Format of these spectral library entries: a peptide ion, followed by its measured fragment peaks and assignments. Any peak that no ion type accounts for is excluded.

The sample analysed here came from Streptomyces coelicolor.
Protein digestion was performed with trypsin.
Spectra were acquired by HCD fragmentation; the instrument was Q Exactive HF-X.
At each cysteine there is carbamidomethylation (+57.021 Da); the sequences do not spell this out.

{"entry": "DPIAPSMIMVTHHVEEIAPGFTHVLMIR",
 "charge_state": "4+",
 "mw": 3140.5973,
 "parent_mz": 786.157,
 "msms": {"110.07": [216, "imm. H"], "120.08": [515, "imm. F"], "175.12": [273, "y(1)"], "183.15": [325, "PI-CO internal"], "185.09": [470, "a(2)"], "211.14": [175, "PI internal"], "213.09": [536, "b(2)"], "298.12": [122, "PSM-H2O internal"], "298.18": [110, "a(3)"], "308.16": [340, "b(3)-H2O"], "316.13": [198, "PSM internal"], "326.17": [999, "b(3)"], "384.73": [92, "y(6)^2+"], "397.21": [675, "b(4)"], "419.24": [179, "y(3)"], "429.22": [127, "PSMI internal"], "532.33": [172, "y(4)"], "585.83": [819, "y(10)^2+"], "621.35": [204, "y(11)^2+"], "631.40": [126, "y(5)"], "768.46": [233, "y(6)"], "869.51": [146, "y(7)"], "915.81": [144, "y(24)^3+"], "1016.56": [97, "y(8)"], "1073.59": [132, "y(9)"], "1159.11": [110, "y(20)^2+"], "1170.65": [902, "y(10)"], "1241.68": [231, "y(11)"]}}
Probability: 99%

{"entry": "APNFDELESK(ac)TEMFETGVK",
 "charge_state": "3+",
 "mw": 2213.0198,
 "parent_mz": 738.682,
 "msms": {"102.06": [123, "imm. E"], "104.05": [73, "imm. M"], "120.08": [218, "imm. F"], "126.09": [999, "imm. K(ac)-NH3"], "129.10": [134, "y(1)-H2O"], "130.09": [96, "y(1)-NH3"], "141.10": [91, "a(2)"], "143.12": [83, "imm. K(ac)"], "147.11": [188, "y(1)"], "169.10": [66, "b(2)"], "203.10": [61, "TE-CO internal"], "212.10": [104, "PN internal"], "213.09": [44, "TE-H2O internal"], "231.10": [101, "TE internal"], "254.15": [42, "K(ac)T-H2O internal"], "258.14": [101, "y(5)-H2O^2+"], "272.16": [36, "K(ac)T internal"], "277.12": [47, "FE internal"], "283.14": [51, "b(3)"], "303.20": [115, "y(3)"], "369.18": [78, "ESK(ac)-H2O internal"], "387.19": [75, "ESK(ac) internal"], "402.21": [41, "a(4)"], "404.25": [247, "y(4)"], "430.21": [46, "b(4)"], "474.20": [127, "PNFD internal"], "533.29": [153, "y(5)"], "545.23": [78, "b(5)"], "603.24": [65, "PNFDE internal"], "674.28": [115, "b(6)"], "680.36": [292, "y(6)"], "716.32": [49, "PNFDEL internal"], "759.37": [57, "a(7)"], "787.36": [97, "b(7)"], "811.40": [317, "y(7)"], "916.40": [146, "b(8)"], "922.43": [52, "y(8)-H2O"], "940.44": [224, "y(8)"], "985.43": [44, "b(9)-H2O"], "1041.49": [286, "y(9)"]}}
Probability: 99%

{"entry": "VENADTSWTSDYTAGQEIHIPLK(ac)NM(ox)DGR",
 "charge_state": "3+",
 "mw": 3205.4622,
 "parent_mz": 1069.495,
 "msms": {"110.07": [90, "imm. H"], "158.09": [143, "y(1)-NH3"], "159.09": [102, "imm. W"], "175.12": [67, "y(1)"], "186.09": [358, "NA internal"], "201.12": [397, "a(2)"], "217.08": [76, "DT internal"], "226.08": [77, "EN-H2O internal"], "229.12": [516, "b(2)"], "232.14": [564, "y(2)"], "244.09": [129, "EN internal"], "251.15": [62, "IH internal"], "297.12": [88, "ENA-H2O internal"], "301.11": [182, "NAD internal"], "315.13": [104, "ENA internal"], "343.16": [410, "b(3)"], "386.20": [59, "a(4)"], "402.16": [88, "NADT internal"], "414.20": [168, "b(4)"], "430.15": [71, "ENAD internal"], "529.22": [122, "b(5)"], "608.24": [94, "y(5)"], "630.27": [80, "b(6)"], "717.30": [61, "b(7)"], "778.35": [75, "y(6)"], "924.49": [626, "y(8)-CH4SO"], "971.46": [60, "y(8)-NH3"], "988.49": [999, "y(8)"], "1000.99": [70, "y(17)^2+"], "1001.50": [145, "y(17)^2+ M+1"], "1037.58": [80, "y(9)-CH4SO"], "1101.57": [133, "y(9)"], "1238.62": [145, "y(10)"]}}
Probability: 99%